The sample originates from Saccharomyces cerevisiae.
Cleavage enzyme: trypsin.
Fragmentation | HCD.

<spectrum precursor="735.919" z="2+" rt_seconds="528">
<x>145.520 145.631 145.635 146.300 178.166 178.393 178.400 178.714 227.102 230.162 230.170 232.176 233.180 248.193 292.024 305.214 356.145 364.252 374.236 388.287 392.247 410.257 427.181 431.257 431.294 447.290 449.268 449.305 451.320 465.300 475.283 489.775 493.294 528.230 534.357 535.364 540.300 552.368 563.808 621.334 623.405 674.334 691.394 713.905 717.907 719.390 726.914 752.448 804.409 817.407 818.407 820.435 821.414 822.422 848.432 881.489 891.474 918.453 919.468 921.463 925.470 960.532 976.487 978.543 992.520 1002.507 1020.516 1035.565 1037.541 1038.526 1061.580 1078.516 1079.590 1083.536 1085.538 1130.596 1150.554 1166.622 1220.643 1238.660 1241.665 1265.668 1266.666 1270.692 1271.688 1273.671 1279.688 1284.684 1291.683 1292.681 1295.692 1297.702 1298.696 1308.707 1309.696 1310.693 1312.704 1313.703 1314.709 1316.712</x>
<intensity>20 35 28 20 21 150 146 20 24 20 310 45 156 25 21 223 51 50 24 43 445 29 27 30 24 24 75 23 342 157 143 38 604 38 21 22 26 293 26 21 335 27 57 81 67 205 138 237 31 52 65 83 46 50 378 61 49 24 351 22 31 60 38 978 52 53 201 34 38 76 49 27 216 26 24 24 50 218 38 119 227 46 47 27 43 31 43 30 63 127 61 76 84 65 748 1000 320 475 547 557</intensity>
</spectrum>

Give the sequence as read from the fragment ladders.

Precursor record: m/z 735.919 | charge 2+ | neutral mass 1469.823 Da.

y ladder (C-terminus first), start = water + proton (19.018):
y1 451.320: +432.302 = K(+304.21)
y2 552.368: +101.048 = T
y3 623.405: +71.037 = A
y4 752.448: +129.043 = E
y5 881.489: +129.041 = E
y6 978.543: +97.054 = P
y7 1079.590: +101.047 = T
Spacing between the final y ion and MH+: 391.24 = S with the terminal +304.21

b ions: N-terminus first, starting mass one proton (1.007):
b1 392.247: +391.240 = S with the terminal +304.21
b2 493.294: +101.047 = T
b4 719.390: +226.096 = maybe E + P; order not shown
b5 848.432: +129.042 = E
b6 919.468: +71.036 = A
b7 1020.516: +101.048 = T
Beyond the last b ion, up to the whole peptide (MH+, less water): 432.30 = K(+304.21)

We match the spectrum to [+304.2071]-STPEEATK[+304.2071], calculated mass 1469.822 Da.

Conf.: 0.99
Assignments:
mz,ion
451.320,y1 +K[+304.2071]
552.368,y2 +T
623.405,y3 +A
752.448,y4 +E
881.489,y5 +E
978.543,y6 +P
489.775,y6++
1079.590,y7 +T
540.300,y7++
392.247,b1 +[+304.2071]-S
493.294,b2 +T
719.390,b4 +PE
848.432,b5 +E
919.468,b6 +A
1020.516,b7 +T
534.357,y2-H2O
960.532,y6-H2O
1061.580,y7-H2O
475.283,b2-H2O
1002.507,b7-H2O
364.252,a1
465.300,a2
691.394,a4
820.435,a5
891.474,a6
992.520,a7
726.914,parent-H2O++
227.102,int(PE)
356.145,int(PEE)
427.181,int(PEEA)
528.230,int(PEEAT)
305.214,tag ion